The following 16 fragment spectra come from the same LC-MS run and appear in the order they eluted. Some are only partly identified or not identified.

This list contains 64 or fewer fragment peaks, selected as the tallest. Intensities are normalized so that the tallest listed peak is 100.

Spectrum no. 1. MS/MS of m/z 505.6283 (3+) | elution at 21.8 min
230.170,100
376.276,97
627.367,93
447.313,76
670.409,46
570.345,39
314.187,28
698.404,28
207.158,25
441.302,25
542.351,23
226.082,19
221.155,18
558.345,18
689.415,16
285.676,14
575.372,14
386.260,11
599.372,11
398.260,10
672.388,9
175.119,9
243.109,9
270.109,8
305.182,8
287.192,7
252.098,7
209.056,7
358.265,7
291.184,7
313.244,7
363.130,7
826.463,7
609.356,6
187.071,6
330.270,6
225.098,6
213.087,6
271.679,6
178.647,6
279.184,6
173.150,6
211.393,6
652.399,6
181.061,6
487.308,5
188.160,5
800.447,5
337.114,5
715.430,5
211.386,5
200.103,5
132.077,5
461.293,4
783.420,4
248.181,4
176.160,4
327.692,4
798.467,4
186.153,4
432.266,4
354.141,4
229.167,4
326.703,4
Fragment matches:
376.28  y1+
447.31  y2+
575.37  y3+
689.42  y4+
358.27  b1+
698.40  b5+
826.46  b6+
558.35  y3-NH3+
672.39  y4-NH3+
800.45  y5-NH3+
398.26  b2-NH3+
330.27  a1+
670.41  a5+
798.47  a6+
230.17  tag ion
Ranking:
1) [TMT6plex]-KGEGPQNQAK[TMT6plex] 75%
2) K[TMT6plex]GEGPQNQAK[TMT6plex] 10%
Too few site-determining ions to place the modification firmly.
Precursor neutral mass: 1513.863 Da

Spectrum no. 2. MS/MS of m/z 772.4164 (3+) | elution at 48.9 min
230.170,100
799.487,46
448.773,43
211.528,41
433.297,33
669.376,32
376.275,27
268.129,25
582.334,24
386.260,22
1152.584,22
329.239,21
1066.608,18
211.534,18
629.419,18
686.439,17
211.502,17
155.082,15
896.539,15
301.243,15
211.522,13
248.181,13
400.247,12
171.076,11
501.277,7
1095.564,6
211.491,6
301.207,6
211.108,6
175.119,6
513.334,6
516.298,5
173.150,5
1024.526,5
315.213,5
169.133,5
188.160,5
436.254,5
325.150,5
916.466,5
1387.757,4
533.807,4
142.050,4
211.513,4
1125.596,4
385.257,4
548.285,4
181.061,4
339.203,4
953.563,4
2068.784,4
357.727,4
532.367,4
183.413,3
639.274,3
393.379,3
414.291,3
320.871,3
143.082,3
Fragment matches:
376.28  y1+
433.30  y2+
532.37  y3+
629.42  y4+
315.21  y4++
686.44  y5+
799.49  y6+
400.25  y6++
896.54  y7+
448.77  y7++
953.56  y8+
1066.61  y9+
533.81  y9++
582.33  y10++
329.24  b1+
386.26  b2+
669.38  b5+
1024.53  b9+
1095.56  b10+
1152.58  b11+
301.24  a1+
143.08  int(GP[Oxidation]-CO)
155.08  int(GP)
171.08  int(GP[Oxidation])
211.11  int(PP[Oxidation])
268.13  int(P[Oxidation]GP)
325.15  int(GPP[Oxidation]G)
230.17  tag ion
Ranking:
1) [TMT6plex]-VGP[Oxidation]P[Oxidation]GPSGNAGPP[Oxidation]GPP[Oxidation]GPVGK[TMT6plex] 70%
Precursor neutral mass: 2314.227 Da

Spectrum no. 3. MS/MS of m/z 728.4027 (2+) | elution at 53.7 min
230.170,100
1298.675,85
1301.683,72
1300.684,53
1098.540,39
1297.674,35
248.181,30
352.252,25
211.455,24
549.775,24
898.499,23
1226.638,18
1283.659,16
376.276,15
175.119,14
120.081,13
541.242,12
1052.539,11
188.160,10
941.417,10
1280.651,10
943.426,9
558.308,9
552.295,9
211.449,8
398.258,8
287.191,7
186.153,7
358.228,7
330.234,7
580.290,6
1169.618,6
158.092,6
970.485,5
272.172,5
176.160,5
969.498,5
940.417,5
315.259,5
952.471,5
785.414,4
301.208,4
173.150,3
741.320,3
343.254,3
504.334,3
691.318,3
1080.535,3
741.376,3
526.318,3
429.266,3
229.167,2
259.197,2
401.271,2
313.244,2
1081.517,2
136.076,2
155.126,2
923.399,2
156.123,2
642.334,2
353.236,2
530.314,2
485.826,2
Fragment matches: none
Ranking: none found
Precursor neutral mass: 1454.791 Da

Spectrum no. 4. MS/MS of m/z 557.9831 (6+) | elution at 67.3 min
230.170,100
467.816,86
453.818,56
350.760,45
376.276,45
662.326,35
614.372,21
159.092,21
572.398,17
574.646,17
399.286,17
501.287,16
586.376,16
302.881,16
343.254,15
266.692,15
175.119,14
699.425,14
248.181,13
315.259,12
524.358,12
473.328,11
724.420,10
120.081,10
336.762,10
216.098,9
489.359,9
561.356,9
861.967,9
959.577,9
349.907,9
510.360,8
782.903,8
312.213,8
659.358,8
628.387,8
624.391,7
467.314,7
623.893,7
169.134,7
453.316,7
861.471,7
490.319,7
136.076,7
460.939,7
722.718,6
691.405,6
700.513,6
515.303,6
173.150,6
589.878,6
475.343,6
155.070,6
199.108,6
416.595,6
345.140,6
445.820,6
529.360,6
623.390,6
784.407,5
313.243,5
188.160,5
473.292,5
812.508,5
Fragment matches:
376.28  y1+
475.34  y2+
572.40  y3+
529.36  y5++
460.94  y7+++
861.47  y10++
574.65  y10+++
343.25  b1+
700.51  b2+
350.76  b2++
399.29  b3++
467.82  b4++
312.21  b4+++
524.36  b5++
349.91  b5+++
589.88  b6++
624.39  b7-H2O++
315.26  a1+
345.14  int(SQE)
159.09  Imm-W
230.17  tag ion
861.97  y10++ isotope
Ranking:
1) [TMT6plex]-IK[TMT6plex]PHLMSQEVPEDWDK[TMT6plex]QPVK[TMT6plex] + a sodium ion in place of a proton (+21.982 Da) (site open) 90%
Precursor neutral mass: 3341.855 Da

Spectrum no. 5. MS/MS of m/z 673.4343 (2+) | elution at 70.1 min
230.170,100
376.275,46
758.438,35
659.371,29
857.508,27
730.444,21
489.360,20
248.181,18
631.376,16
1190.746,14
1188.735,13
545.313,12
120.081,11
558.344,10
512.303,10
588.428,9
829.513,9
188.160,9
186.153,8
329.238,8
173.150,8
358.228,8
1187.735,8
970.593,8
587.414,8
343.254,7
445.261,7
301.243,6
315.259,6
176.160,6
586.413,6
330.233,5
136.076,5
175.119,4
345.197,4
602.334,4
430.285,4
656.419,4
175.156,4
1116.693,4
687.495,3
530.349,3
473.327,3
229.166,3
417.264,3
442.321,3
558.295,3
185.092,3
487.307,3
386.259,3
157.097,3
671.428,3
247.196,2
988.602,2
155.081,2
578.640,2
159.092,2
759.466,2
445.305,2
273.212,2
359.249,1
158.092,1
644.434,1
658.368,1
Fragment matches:
376.28  y1+
473.33  y2+
586.41  y3+
343.25  b1+
430.29  b2+
545.31  b3+
758.44  b5+
359.25  y1-NH3+
315.26  a1+
730.44  a5+
230.17  tag ion
587.41  y3+ isotope
Ranking:
1) [TMT6plex]-LSDRGLPK[TMT6plex] at M+2 80%
Precursor neutral mass: 1344.854 Da (M+2 peak)
Another precursor seems to contribute: [TMT6plex]-LDSGRVLK[TMT6plex] (2+, m/z 673.43): y2+ 489.36, y3+ 588.43, b4+ 602.33, b6+ 857.51, b7+ 970.59

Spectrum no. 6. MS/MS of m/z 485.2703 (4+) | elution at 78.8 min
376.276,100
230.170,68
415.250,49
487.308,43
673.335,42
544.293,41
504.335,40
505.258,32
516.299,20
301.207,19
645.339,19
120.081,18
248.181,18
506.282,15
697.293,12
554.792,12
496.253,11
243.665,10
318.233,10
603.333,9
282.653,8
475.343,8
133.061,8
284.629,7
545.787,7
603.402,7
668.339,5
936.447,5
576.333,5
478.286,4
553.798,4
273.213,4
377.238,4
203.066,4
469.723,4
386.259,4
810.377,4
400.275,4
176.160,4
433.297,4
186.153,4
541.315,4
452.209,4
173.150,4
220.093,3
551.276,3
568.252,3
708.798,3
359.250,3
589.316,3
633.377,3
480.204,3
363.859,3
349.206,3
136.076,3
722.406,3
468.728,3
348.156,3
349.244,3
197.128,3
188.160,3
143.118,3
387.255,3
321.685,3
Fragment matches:
376.28  y1+
433.30  y2+
554.79  y7++
301.21  b1+
400.28  b2+
487.31  b3+
359.25  y1-NH3+
545.79  y7-H2O++
273.21  a1+
120.08  Imm-F
230.17  tag ion
Ranking:
1) [TMT6plex]-AVSASALRFC[Carbamidomethyl]DPGK[TMT6plex] at M+1 25%
Precursor neutral mass: 1937.052 Da (M+1 peak)

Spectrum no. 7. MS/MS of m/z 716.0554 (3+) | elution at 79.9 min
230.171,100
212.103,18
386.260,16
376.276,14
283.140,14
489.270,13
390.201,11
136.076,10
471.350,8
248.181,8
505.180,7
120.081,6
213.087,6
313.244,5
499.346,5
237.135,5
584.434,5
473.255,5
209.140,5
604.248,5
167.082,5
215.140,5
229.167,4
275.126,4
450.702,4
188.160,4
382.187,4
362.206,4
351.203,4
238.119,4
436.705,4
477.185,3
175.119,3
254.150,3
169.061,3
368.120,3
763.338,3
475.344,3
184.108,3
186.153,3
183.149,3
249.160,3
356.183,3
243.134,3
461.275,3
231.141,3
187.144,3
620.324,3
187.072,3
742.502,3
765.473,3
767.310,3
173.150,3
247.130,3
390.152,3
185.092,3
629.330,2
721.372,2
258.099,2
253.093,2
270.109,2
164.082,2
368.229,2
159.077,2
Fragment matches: none
Ranking: unknown
Precursor neutral mass: 2145.144 Da

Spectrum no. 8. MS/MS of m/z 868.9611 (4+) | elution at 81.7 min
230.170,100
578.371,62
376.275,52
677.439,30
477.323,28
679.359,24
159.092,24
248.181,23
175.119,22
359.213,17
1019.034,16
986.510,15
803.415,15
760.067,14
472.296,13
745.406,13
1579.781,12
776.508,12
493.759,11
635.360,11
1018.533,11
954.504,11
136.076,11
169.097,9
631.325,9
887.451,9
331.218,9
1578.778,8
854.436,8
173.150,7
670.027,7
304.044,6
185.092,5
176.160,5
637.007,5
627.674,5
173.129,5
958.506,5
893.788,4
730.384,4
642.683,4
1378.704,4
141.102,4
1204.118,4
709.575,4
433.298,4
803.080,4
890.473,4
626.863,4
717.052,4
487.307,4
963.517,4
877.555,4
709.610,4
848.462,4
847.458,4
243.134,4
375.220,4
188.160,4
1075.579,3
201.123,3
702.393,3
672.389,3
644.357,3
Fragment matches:
376.28  y1+
477.32  y2+
578.37  y3+
677.44  y4+
776.51  y5+
877.56  y6+
847.46  y13++
986.51  b6+
493.76  b6++
672.39  b7++
890.47  b10++
954.50  b11++
1019.03  b12++
803.42  b15+++
745.41  b8-NH3++
173.13  int(TV-CO)
201.12  int(TV)
243.13  int(EL)
136.08  Imm-Y
159.09  Imm-W
230.17  tag ion
Ranking:
1) [TMT6plex]-NREELDK[TMT6plex]YWSQQ[Deamidated]IEESTTVVTTK[TMT6plex] 60%
2) [TMT6plex]-NREELDK[TMT6plex]YWSQQIEESTTVVTTK[TMT6plex] at M+1 15%
The extra dalton could be deamidation or an isotope peak.
Precursor neutral mass: 3471.815 Da

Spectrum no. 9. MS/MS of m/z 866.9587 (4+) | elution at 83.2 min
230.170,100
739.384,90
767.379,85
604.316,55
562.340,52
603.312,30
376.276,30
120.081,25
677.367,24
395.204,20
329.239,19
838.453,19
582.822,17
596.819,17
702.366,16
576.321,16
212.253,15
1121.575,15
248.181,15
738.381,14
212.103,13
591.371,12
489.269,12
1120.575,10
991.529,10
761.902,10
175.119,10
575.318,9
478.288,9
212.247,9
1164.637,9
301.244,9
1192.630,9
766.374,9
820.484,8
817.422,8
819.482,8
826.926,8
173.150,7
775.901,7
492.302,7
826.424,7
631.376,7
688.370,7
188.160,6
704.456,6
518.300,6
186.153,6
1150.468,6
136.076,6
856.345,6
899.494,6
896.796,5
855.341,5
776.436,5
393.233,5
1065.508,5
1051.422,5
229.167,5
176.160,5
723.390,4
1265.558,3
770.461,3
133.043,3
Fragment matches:
376.28  y1+
562.34  y3+
677.37  y4+
776.44  y5+
1065.51  y7+
393.23  b1+
492.30  b2+
1192.63  b9+
596.82  b9++
702.37  b11++
775.90  b12++
826.42  b13++
631.38  b3-NH3+
899.49  b7-NH3+
817.42  b13-H2O++
1164.64  a9+
212.10  int(PGG)
120.08  Imm-F
133.04  Imm-C(cam)
136.08  Imm-Y
230.17  tag ion
826.93  b13++ isotope
Ranking:
1) [TMT6plex]-YVRPGGGFEPNFTLFEK[TMT6plex]C[Carbamidomethyl]EVN[Deamidated]GEK[TMT6plex] at M+2 90%
Explained intensity: 37% | Precursor neutral mass: 3463.806 Da (M+2 peak) | Stretches of unproven order: R3-E9, P10-N11, L14-K17, C18-E19, G22-E23

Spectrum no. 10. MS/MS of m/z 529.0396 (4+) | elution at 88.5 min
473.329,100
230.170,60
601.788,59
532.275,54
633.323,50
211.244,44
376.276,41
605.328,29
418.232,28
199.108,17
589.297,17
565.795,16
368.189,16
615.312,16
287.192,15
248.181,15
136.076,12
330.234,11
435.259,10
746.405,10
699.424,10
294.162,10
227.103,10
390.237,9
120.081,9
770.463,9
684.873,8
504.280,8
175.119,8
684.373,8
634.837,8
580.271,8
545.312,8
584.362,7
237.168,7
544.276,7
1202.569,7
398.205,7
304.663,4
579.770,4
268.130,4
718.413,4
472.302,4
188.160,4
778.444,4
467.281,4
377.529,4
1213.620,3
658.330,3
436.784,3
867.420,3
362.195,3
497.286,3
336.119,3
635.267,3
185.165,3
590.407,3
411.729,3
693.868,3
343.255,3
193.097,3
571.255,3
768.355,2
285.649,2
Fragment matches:
376.28  y1+
473.33  y2+
237.17  y2++
699.42  y4+
634.84  y9++
684.37  y10++
287.19  b1+
418.23  b2+
532.28  b3+
633.32  b4+
746.41  b5+
1202.57  b9+
584.36  y3-H2O+
615.31  b4-H2O+
390.24  a2+
504.28  a3+
605.33  a4+
718.41  a5+
199.11  int(PE-CO)
227.10  int(PE)
136.08  Imm-Y
230.17  tag ion
684.87  y10++ isotope
Ranking:
1) [TMT6plex]-GMNTLVGYDLVPEPK[TMT6plex] and a sodium ion in place of a proton (+21.982 Da), position not fixed by the fragments 90%
Precursor neutral mass: 2112.129 Da

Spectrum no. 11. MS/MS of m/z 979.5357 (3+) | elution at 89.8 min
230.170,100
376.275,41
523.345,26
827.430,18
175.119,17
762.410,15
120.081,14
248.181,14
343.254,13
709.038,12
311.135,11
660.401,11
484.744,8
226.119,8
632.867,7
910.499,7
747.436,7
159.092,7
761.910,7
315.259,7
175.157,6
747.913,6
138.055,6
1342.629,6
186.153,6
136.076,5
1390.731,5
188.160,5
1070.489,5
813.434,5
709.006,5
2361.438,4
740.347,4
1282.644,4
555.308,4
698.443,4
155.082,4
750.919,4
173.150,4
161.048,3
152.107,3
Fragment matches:
376.28  y1+
523.35  y2+
660.40  y3+
747.44  y4+
910.50  y5+
343.25  b1+
632.87  b7++
761.91  b9++
827.43  b10++
315.26  a1+
120.08  Imm-F
136.08  Imm-Y
230.17  tag ion
Ranking:
1) [TMT6plex]-LK[TMT6plex]TQPTDEEMLFIYSHFK[TMT6plex] plus a sodium ion in place of a proton (+21.982 Da), site not determined 90%
Precursor neutral mass: 2935.585 Da

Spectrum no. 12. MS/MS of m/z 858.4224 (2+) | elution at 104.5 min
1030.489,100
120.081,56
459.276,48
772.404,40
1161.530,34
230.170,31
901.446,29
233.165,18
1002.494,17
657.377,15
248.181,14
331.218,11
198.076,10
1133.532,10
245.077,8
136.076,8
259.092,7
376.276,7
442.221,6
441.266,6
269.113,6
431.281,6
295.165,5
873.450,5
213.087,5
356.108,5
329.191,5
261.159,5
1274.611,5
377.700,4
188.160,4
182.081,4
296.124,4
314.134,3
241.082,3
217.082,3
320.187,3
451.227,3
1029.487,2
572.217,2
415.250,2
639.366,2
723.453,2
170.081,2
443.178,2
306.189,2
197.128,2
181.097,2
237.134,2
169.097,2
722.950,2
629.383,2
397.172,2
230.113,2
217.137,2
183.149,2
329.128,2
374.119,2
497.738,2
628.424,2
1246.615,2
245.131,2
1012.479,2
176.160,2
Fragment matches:
182.08  y1+
295.17  y2+
331.22  b1+
459.28  b2+
657.38  b4+
772.40  b5+
901.45  b6+
1030.49  b7+
1161.53  b8+
1274.61  b9+
441.27  b2-H2O+
639.37  b4-H2O+
1012.48  b7-H2O+
431.28  a2+
629.38  a4+
873.45  a6+
1002.49  a7+
1133.53  a8+
1246.62  a9+
217.08  int(TD)
217.14  int(ML-CO)
233.17  int(LF-CO)
241.08  int(EE-H2O)
245.08  int(DE)
245.13  int(ML)
259.09  int(EE)
261.16  int(LF)
296.12  int(PTD-H2O)
314.13  int(PTD)
356.11  int(DEE-H2O)
374.12  int(DEE)
443.18  int(PTDE)
572.22  int(PTDEE)
120.08  Imm-F
136.08  Imm-Y
230.17  tag ion
Ranking:
1) [TMT6plex]-TQPTDEEMLFIY 99%
Explained intensity: 83% | Precursor neutral mass: 1714.830 Da | Stretches of unproven order: P3-T4

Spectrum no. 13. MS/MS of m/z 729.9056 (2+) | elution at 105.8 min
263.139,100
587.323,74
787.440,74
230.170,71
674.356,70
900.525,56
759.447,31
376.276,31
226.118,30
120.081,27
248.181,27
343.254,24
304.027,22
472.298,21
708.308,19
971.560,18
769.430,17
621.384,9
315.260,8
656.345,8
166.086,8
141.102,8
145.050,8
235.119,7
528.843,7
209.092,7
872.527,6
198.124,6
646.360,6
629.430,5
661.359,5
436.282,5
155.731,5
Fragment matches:
166.09  y1+
263.14  y2+
343.25  b1+
472.30  b2+
587.32  b3+
674.36  b4+
787.44  b5+
900.53  b6+
971.56  b7+
656.35  b4-H2O+
769.43  b5-H2O+
315.26  a1+
646.36  a4+
759.45  a5+
872.53  a6+
198.12  int(PQ-CO)
226.12  int(PQ)
120.08  Imm-F
230.17  tag ion
Ranking:
1) [TMT6plex]-LEDSLLAPQPF 99%
Explained intensity: 80% | Precursor neutral mass: 1457.797 Da | Stretches of unproven order: P8-Q9

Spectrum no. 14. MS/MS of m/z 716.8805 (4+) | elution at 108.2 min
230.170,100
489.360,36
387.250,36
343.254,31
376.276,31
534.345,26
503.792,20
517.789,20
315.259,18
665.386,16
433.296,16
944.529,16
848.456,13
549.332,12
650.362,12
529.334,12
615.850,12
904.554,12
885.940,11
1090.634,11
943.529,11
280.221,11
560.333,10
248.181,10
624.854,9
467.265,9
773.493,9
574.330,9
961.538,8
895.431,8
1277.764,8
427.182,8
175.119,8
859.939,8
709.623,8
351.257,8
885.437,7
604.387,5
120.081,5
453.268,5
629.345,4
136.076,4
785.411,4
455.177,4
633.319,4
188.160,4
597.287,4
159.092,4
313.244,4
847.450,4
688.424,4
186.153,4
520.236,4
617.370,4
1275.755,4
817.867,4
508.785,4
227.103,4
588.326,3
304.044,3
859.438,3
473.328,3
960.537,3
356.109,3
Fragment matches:
376.28  y1+
433.30  y2+
534.35  y3+
665.39  y4+
650.36  y10++
859.44  y14++
773.49  b3+
387.25  b3++
467.27  b4++
517.79  b5++
574.33  b6++
624.85  b7++
895.43  b12++
529.33  y8-H2O++
508.79  b5-H2O++
615.85  b7-H2O++
230.17  tag ion
Ranking:
1) [TMT6plex]-K[TMT6plex]ADC[Carbamidomethyl]TITMADSDLLALMTGK[TMT6plex], carrying a sodium ion in place of a proton (+21.982 Da) at an undetermined site 90%
Precursor neutral mass: 2863.493 Da

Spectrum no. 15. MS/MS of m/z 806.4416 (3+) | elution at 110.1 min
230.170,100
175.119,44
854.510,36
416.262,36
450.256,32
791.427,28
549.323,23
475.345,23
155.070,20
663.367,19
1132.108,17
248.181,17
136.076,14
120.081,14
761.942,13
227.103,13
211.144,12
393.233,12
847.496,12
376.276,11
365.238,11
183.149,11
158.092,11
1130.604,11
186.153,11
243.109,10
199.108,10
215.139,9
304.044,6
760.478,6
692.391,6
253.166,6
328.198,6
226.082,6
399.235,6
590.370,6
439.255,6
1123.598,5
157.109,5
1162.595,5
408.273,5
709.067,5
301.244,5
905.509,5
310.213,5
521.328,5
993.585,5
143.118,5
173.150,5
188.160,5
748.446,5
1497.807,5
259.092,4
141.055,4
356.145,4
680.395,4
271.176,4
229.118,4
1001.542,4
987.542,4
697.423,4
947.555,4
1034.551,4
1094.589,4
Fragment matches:
175.12  y1+
416.26  y4+
854.51  y8+
692.39  y12++
393.23  b1+
450.26  b2+
549.32  b3+
663.37  b4+
791.43  b5+
1162.60  b8+
157.11  y1-H2O+
158.09  y1-NH3+
271.18  y2-NH3+
328.20  y3-NH3+
399.24  y4-NH3+
993.59  y9-NH3+
365.24  a1+
521.33  a3+
183.15  int(PL-CO)
211.14  int(PL)
229.12  int(VE)
243.11  int(NQ)
259.09  int(EE)
310.21  int(PLV)
439.26  int(PLVE)
136.08  Imm-Y
230.17  tag ion
Ranking:
1) [TMT6plex]-YGVNQLEEMLRPLVEAGLR at M+1 85%
Explained intensity: 61% | Precursor neutral mass: 2416.303 Da (M+1 peak) | Stretches of unproven order: L6-E7, M9-R11, P12-E15, A16-L18

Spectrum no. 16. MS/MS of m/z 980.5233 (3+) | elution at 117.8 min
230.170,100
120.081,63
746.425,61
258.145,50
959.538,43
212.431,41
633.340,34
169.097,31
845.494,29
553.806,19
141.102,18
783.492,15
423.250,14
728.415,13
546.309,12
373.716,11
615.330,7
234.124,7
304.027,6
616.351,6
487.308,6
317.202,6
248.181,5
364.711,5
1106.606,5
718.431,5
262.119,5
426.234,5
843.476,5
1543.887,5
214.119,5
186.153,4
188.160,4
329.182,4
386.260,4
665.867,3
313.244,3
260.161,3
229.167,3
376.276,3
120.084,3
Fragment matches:
258.15  y3+
329.18  y4+
426.23  y5+
783.49  y6+
317.20  b1+
546.31  b4+
633.34  b5+
746.43  b6+
845.49  b7+
959.54  b8+
1106.61  b9+
615.33  b5-H2O+
728.42  b6-H2O+
718.43  a6+
141.10  int(PA-CO)
169.10  int(PA)
214.12  int(VN)
234.12  int(NF-CO)
262.12  int(NF)
487.31  int(EK[TMT6plex])
616.35  int(EEK[TMT6plex])
120.08  Imm-F
230.17  tag ion
Ranking:
1) [TMT6plex]-SAGTSLVNFFSSLMNLEEK[TMT6plex]PAPAA 90%
Explained intensity: 79% | Precursor neutral mass: 2938.548 Da | Stretches of unproven order: A2-T4, F10-E18, P22-A24

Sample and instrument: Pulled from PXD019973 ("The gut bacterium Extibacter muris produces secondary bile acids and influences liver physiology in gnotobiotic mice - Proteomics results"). This one is from Mus musculus. Conditions of this sample: material: liver. The digest was prepared with trypsin. Tandem mass spectra were obtained on Q Exactive HF.